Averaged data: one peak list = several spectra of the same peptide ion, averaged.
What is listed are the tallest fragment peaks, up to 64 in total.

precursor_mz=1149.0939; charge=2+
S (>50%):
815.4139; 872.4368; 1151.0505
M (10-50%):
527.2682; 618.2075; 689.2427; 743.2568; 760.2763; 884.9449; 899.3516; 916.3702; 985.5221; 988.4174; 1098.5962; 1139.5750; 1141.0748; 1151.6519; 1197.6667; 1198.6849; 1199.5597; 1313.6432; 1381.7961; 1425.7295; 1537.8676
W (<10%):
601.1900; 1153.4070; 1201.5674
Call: QDDMQAAGVALVLIGPGSVEQAK
Confidence in the match: strong
Modifications: none; Chemical formula: C98H165N27O34S; Calculated mass: 2296.1733 Da; Matched intensity: 67%
Peak identities:
| m/z | ion |
|---|---|
| 872.4368 | y9 |
| 815.4139 | y8 |
| 916.3702 | b9 |
| 985.5221 | y10 |
| 1098.5962 | y11 |
| 1199.5597 | b12 |
| 760.2763 | b7 |
| 1381.7961 | y14 |
| 618.2075 | b5 |
| 1425.7295 | b14 |
| 689.2427 | b6 |
| 743.2568 | b7-NH3 |
| 1198.6849 | y12 isotope |
| 1537.8676 | y16 |
| 1197.6667 | y12 |
| 899.3516 | b9-NH3 |
| 601.1900 | b5-NH3 |

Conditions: The sample originates from Zea mays. How were the ions fragmented? By CID.